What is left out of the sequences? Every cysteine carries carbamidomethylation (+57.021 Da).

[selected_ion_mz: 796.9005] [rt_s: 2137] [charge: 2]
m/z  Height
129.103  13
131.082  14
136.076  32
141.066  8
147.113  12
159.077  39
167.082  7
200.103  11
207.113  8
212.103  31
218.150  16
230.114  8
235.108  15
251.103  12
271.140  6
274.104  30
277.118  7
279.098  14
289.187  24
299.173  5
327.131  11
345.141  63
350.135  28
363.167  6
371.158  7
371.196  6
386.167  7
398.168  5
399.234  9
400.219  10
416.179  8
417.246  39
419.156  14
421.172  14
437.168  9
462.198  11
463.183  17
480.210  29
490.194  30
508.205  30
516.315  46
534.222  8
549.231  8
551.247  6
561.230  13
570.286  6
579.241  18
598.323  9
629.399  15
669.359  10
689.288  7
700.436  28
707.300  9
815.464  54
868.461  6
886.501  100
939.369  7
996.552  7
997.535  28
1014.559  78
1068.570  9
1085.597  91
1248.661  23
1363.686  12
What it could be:
1) ASADYAQADAIVQAAK | firm, 99%
Bonds covered: 14 of 15
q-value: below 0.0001
Source protein: Efflux RND transporter periplasmic adaptor subunit (GPY51_11165, A0A6L9JMP3)
Measured neutral mass: 1591.786 Da
Order not fixed by the main ion series: A1-S2
Interpreted peaks: 129.103 [y_1-H2O], 131.082 [a_2], 136.076 [immonium Y], 141.066 [b_2-H2O], 147.113 [y_1], 159.077 [b_2], 200.103 [int AQ], 207.113 [int YA-CO], 212.103 [b_3-H2O], 218.150 [y_2], 230.114 [b_3], 235.108 [int YA], 251.103 [int DY-CO], 271.140 [int AQA], 274.104 [int SAD], 279.098 [int DY], 289.187 [y_3], 299.173 [int VQA], 327.131 [b_4-H2O], 345.141 [b_4], 350.135 [int ADY], 363.167 [int YAQ], 371.196 [int ADAI], 386.167 [int AQAD], 399.234 [y_8-H2O++], 400.219 [y_4-NH3], 417.246 [y_4], 421.172 [int ADYA], 437.168 [int SADY], 480.210 [a_5], 490.194 [b_5-H2O], 508.205 [b_5], 516.315 [y_5], 551.247 [a_6], 561.230 [b_6-H2O], 579.241 [b_6], 629.399 [y_6], 689.288 [b_7-H2O], 700.436 [y_7], 707.300 [b_7], 815.464 [y_8], 886.501 [y_9], 996.552 [y_10-H2O], 997.535 [y_10-NH3], 1014.559 [y_10], 1068.570 [y_11-NH3], 1085.597 [y_11], 1248.661 [y_12], 1363.686 [y_13]

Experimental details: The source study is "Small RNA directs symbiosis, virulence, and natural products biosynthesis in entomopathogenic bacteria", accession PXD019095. Sampled organism(s): Photorhabdus laumondii. The protease here was trypsin. The mass spectrometer was Q Exactive.